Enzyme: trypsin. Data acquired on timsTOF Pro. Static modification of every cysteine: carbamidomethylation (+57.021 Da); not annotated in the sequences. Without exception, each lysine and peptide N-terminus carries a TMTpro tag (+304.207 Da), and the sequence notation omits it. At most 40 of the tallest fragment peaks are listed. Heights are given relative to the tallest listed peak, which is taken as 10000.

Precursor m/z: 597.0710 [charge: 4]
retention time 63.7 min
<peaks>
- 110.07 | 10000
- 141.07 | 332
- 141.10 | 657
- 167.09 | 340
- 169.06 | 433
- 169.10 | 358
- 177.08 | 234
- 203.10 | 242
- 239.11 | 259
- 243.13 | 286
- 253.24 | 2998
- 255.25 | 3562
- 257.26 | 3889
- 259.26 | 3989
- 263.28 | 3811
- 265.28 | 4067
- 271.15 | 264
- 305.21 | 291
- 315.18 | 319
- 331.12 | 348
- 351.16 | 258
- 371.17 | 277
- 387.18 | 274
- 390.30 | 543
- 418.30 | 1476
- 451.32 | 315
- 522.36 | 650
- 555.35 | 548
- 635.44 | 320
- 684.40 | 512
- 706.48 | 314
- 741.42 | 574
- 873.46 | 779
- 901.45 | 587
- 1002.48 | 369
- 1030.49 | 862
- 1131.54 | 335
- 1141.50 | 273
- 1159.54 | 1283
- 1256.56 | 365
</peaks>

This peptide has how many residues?
Residues: 16.

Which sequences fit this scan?
IHEGCEEPATHNALAK
Match confidence: 99%

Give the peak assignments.
y1 = 451.32, y2 = 522.36, y3 = 635.44, y4 = 706.48, b1 = 418.30, b2 = 555.35, b3 = 684.40, b4 = 741.42, b5 = 901.45, b6 = 1030.49, b7 = 1159.54, a1 = 390.30, a5 = 873.46, a7 = 1131.54, imm H = 110.07, cleaved tag = 305.21

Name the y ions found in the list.
y1, y2, y3 and y4.

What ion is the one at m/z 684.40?
The peak at m/z 684.40 belongs to b3, i.e. the first 3 residues (IHE), charge 1+.

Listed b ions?
b1, b2, b3, b4, b5, b6 and b7.

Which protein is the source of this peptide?
Clathrin heavy chain 1 (H671_7g18204, A0A061I1I7), residues 1525 to 1540 (not unique: other genes encoding it, 2).